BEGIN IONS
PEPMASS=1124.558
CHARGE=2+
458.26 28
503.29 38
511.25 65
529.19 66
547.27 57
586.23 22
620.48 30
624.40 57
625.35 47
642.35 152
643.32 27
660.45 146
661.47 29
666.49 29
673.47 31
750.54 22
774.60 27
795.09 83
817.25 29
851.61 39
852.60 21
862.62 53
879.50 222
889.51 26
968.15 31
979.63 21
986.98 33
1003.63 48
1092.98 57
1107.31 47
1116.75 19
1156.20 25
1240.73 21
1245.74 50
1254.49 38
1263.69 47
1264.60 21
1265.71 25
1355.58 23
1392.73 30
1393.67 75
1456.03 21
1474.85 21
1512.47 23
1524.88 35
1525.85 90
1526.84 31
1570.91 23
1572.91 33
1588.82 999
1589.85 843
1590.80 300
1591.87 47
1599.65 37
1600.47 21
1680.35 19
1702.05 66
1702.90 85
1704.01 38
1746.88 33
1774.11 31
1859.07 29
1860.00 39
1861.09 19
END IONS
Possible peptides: {"SGETTAIPVEM[Oxidation]LNDTGIIEGGK": "very strong"}
Monoisotopic mass: 2247.0940 Da; Matched intensity: 61%
Peak labels: y15 = 1588.82 | y15 iso1 = 1589.85 | b7-H2O = 642.35 | b7 = 660.45 | y16 iso1 = 1702.90 | y15++ = 795.09 | y16 = 1702.05 | b6 = 547.27 | y10 = 1003.63 | y12 = 1263.69 | y16++ = 851.61 | b18 iso1 = 1860.00 | y5 = 503.29 | y7 = 673.47 | y13 = 1392.73 | b7 iso1 = 661.47 | b18 = 1859.07 | b5-H2O = 458.26 | b7-H2O iso1 = 643.32 | y8 = 774.60 | y9 = 889.51 | y15-H2O = 1570.91 | y12 iso1 = 1264.60 | y11 = 1116.75

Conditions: Species in the dataset: Bathymodiolus thermophilus and Bathymodiolus azoricus. Recorded for this sample: material: gill tissue. Proteolysis: trypsin. Low-resolution MS/MS; allow 0.5 m/z on fragment masses.